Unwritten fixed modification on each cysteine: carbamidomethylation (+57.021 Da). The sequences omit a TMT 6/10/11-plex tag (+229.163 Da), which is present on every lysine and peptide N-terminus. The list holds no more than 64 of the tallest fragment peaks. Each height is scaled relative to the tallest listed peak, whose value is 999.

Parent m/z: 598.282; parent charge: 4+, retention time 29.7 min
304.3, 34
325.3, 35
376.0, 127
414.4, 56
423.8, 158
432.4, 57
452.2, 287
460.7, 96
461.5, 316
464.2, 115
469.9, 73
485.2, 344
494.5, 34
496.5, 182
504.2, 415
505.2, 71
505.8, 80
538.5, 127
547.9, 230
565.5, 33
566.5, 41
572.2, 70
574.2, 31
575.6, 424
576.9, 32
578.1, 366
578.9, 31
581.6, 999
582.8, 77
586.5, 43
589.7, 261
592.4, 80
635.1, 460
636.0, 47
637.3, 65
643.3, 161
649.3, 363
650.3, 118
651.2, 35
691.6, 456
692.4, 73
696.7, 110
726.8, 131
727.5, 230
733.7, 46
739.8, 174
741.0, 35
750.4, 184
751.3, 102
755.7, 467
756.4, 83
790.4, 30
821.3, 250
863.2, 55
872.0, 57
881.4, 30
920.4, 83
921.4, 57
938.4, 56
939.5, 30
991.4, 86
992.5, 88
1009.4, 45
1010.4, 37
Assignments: 304.3 = y_2+; 325.3 = y_5++; 376.0 = y_6++; 423.8 = b_9+++; 461.5 = b_10+++; 464.2 = y_3+; 469.9 = y_8++; 485.2 = b_11+++; 496.5 = y_9-H2O++; 504.2 = b_12+++; 547.9 = b_13+++; 574.2 = y_4-H2O+; 578.1 = b_8++; 581.6 = b_14+++; 592.4 = y_4+; 635.1 = b_9++; 643.3 = b_16+++; 649.3 = y_5+; 650.3 = y_5+ isotope; 691.6 = b_10++; 726.8 = b_11++; 750.4 = y_6+; 751.3 = y_6+ isotope; 755.7 = b_12++; 821.3 = b_13++; 881.4 = y_7+; 920.4 = y_8-H2O+ or y_16-H2O++; 938.4 = y_8+; 939.5 = y_8+ isotope; 991.4 = y_9-H2O+; 992.5 = y_9-NH3+; 1009.4 = y_9+; 1010.4 = y_9+ isotope
Possible sequences:
1. GVM(ox)M(ox)HHSNLIAGMTGQCER	0.99
Modified residues: oxidation on M3 and oxidation on M4; Bonds covered: 10 of 18; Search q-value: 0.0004; Protein match: Long-chain-fatty-acid--CoA ligase 4 (ACSL4, O60488); Species: Homo sapiens

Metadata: Organism(s): Homo sapiens. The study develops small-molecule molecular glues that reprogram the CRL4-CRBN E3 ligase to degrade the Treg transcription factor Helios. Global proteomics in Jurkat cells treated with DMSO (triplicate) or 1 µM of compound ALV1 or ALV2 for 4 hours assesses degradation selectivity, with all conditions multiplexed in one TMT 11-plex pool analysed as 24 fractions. The sample: run type: fraction series; strain: Jurkat; material: cells; health: T-cell acute lymphoblastic leukemia cell line; time: 4 hours; tmt channels: vehicle (DMSO) x3, ALV1 1 µM, ALV2 1 µM; fraction: 10. Protease used: trypsin. Mass spectrometer Orbitrap Fusion Lumos, fragmentation CID. Fragment tolerance: 0.5 m/z.